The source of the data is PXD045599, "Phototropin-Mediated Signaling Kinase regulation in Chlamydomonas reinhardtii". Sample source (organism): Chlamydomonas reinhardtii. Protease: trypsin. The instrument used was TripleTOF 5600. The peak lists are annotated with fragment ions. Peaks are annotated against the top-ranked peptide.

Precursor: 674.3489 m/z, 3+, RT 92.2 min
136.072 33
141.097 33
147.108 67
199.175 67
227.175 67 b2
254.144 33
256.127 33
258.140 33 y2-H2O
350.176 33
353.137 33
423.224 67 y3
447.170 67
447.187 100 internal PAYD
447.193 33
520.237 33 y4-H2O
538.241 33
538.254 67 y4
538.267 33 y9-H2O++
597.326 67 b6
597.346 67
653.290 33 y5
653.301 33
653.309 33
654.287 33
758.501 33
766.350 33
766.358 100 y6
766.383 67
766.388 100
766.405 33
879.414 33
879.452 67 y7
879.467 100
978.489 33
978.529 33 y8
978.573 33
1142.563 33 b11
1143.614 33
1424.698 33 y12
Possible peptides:
* LIDPSAPAYDVLLDDFEK - 90%
Formula: C93H141N19O31
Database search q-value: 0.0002
From protein: Carboxypeptidase (CHLRE_17g734900v5, A0A2K3CRC1)
Precursor neutral mass: 2020.025 Da